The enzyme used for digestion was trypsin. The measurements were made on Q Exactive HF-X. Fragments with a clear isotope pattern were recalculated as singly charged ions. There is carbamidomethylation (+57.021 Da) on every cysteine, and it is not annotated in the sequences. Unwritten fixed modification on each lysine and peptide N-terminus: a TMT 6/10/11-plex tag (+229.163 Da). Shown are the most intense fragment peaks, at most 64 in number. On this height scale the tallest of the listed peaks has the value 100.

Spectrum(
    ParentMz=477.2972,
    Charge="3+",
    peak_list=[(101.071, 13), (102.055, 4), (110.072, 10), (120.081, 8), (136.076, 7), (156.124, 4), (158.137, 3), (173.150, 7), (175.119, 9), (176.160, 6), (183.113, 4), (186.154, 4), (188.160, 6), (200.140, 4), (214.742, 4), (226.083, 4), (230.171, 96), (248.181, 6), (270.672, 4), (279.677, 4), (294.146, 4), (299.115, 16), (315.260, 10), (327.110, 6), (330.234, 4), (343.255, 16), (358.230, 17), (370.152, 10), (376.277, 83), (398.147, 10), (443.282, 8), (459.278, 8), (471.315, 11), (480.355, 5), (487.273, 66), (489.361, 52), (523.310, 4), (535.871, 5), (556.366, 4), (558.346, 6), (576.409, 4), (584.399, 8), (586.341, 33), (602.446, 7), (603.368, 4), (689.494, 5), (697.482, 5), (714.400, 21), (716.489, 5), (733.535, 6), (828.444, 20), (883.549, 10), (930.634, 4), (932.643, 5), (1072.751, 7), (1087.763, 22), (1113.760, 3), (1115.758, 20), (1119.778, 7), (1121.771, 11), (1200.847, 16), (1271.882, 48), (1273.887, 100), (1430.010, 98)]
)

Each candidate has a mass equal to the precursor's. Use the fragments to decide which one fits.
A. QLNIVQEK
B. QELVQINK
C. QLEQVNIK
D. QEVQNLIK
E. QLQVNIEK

D fits best. The matched b and y ions number 3 for A, 3 for B, 4 for C, 9 for D and 3 for E.

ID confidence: firm
Explained peaks: whole tag at 230.171 | y1 at 376.277 | b2 at 487.273 | y2 at 489.361 | b3 at 586.341 | b4 at 714.400 | b5 at 828.444 | b1 at 358.230 | imm. Q at 101.071 | a2 at 459.278 | y3 at 602.446 | a3 at 558.346 | y4 at 716.489 | imm. E at 102.055 | a1 at 330.234